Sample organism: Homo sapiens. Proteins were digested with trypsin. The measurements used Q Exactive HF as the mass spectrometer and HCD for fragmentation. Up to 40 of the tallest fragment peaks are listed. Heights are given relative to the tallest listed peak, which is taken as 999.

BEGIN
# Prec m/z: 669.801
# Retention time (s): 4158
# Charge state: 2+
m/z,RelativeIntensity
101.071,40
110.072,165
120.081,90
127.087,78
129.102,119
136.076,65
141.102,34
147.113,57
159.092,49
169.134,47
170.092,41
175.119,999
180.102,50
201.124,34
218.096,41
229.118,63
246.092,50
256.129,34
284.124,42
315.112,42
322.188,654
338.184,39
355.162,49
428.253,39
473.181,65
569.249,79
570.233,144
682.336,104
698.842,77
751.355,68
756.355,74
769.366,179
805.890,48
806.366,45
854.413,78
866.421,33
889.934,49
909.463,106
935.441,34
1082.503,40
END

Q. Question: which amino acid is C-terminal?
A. The residue is arginine (R).

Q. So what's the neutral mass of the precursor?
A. (m/z − 1.00728) × 2 = 1337.587 Da.

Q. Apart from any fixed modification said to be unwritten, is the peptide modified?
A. Yes. The peptide carries the following: trioxidation on C9.

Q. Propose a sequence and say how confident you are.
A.
1) NMSVHLSPC[Trioxidation]FR 90%

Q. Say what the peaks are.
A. 110.07 Imm-H; 120.08 Imm-F; 175.12 y1; 201.12 internal-LS; 218.10 a2; 246.09 b2; 315.11 b3-H2O; 322.19 y2; 338.18 internal-HLS; 473.18 y3; 569.25 b5; 570.23 y4; 682.34 b6; 751.36 b7-H2O; 769.37 b7; 866.42 b8

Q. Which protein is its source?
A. Small ribosomal subunit protein uS17 (RPS11, P62280), residues 108 to 118.